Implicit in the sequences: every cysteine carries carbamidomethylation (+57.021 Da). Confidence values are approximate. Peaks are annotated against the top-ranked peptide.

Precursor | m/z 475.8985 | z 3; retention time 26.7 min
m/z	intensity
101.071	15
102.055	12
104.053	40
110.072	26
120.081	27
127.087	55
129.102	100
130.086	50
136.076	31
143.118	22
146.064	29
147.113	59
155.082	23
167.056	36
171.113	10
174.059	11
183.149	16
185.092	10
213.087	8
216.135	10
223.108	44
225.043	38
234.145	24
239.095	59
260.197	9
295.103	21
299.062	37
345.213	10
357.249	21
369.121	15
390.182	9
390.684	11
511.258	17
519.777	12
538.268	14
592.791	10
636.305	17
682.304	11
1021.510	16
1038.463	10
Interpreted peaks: y1 at 147.113; y2 at 234.145; y9 at 1021.510; y9^2+ at 511.258; y10^2+ at 592.791; y11^2+ at 636.305; b2 at 155.082; y1-H2O at 129.102; y1-NH3 at 130.086; y2-H2O at 216.135; a2 at 127.087; immonium Q at 101.071; immonium E at 102.055; immonium M at 104.053; immonium Y at 136.076
Best candidate: GPSYGMSREVQSK (0.90)
Molecular formula: C59H96N18O21S
Monoisotopic mass: 1424.6718 Da
Mass error: +1.3 ppm
Cleavages seen: 5 of 12
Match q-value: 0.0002
From protein: Transgelin (Tagln, P37804)
Taxon: Mus musculus
Stretches of unproven order: G1-P2, G5-Q11

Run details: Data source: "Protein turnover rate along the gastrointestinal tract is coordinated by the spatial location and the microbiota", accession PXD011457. The sample was sourced from Mus musculus. The sample was digested using trypsin. Fragmentation used: HCD.